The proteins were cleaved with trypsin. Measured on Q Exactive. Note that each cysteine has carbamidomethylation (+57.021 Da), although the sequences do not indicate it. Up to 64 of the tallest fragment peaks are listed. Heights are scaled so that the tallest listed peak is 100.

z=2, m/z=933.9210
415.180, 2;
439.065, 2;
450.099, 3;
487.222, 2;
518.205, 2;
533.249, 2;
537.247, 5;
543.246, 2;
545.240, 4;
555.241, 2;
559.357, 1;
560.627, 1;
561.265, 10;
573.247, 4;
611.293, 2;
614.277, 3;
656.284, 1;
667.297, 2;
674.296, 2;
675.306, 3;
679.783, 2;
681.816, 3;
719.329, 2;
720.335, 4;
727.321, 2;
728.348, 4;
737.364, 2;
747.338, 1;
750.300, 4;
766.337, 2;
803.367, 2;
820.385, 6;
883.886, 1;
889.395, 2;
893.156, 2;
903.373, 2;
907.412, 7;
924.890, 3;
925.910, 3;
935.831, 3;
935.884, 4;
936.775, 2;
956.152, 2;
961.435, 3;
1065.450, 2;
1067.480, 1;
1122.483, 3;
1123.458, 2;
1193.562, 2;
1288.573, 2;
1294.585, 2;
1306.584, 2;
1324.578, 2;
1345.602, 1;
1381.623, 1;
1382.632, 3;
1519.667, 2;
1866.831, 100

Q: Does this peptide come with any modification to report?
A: The answer is no.

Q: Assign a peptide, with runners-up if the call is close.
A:
#1 TPDTASTAGSASTSAPDSSR (confidence 0.99)

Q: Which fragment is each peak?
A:
* 1866.831 = parent
* 561.265 = y5
* 907.412 = y9
* 820.385 = y8
* 573.247 = b6
* 961.435 = y10-17
* 1122.483 = y12
* 1294.585 = y14
* 555.241 = b6-18
* 889.395 = b10
* 533.249 = y11^2
* 1193.562 = y13
* 674.296 = b7
* 543.246 = y5-18
* 803.367 = y8-17
* 415.180 = b4
* 719.329 = y7
* 727.321 = b8-18
* 1306.584 = b15
* 1288.573 = b15-18
* 656.284 = b7-18
* 1381.623 = y15

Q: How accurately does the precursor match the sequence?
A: From the calculated m/z, 933.9192, an error of +1.9 ppm follows.

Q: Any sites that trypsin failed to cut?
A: It has none.

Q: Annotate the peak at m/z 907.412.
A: m/z 907.412 corresponds to y9, i.e. the last 9 residues (STSAPDSSR), charge 1+.

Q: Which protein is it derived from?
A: Pseudouridine synthase RsuA/RluA-like domain-containing protein (CHLRE_10g428400v5, A0A2K3D9P1), residues 117 to 136.